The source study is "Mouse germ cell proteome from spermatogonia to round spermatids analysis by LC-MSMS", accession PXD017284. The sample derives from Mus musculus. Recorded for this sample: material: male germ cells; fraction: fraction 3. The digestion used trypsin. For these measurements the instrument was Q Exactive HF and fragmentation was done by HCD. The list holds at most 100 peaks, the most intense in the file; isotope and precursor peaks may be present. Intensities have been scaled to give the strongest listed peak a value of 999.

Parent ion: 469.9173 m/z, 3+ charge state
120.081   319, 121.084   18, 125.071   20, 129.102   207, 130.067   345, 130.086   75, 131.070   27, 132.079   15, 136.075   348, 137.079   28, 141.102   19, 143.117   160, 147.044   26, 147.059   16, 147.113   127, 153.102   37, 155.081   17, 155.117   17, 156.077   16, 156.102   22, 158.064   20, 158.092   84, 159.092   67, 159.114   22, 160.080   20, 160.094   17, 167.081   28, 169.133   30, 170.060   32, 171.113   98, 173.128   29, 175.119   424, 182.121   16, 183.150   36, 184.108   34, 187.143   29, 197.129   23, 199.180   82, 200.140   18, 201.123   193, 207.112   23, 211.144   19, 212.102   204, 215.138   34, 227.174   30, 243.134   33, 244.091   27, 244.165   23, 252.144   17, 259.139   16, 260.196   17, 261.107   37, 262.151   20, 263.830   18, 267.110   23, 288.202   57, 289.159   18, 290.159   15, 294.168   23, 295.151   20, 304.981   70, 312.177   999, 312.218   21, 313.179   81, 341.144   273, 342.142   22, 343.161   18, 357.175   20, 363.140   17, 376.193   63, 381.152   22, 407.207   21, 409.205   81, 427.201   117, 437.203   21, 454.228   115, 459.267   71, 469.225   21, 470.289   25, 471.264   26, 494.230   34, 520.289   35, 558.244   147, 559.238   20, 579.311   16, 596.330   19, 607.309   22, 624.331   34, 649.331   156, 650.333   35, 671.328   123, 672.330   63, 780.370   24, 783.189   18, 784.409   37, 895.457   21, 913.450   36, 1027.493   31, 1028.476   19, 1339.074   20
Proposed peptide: LGLPNELLMN[Deamidated]HR (confidence 99%)
Modified residues: deamidation on N10 | Theoretical neutral mass: 1406.7340 Da | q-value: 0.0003 | Protein match: X-linked retinitis pigmentosa GTPase regulator (Rpgr, Q9R0X5) | Position in protein: 222-233 | Species: Mus musculus | Precursor neutral mass: 1406.730 Da | Stretches of unproven order: L1-G2, L3-P4
Ions assigned:
  312.177 y2
  175.119 y1
  341.144 internal-PNE
  143.117 a2
  558.244 y4
  671.328 y5
  427.201 y3
  454.228 internal-LPNE
  171.113 b2
  158.092 y1-NH3
  313.179 y2+i
  672.330 y5+i
  784.409 y6
  153.102 b2-H2O
  913.450 y7
  624.331 b6
  1027.493 y8
  294.168 y2-H2O
  607.309 b6-NH3
  295.151 y2-NH3
  357.175 internal-NEL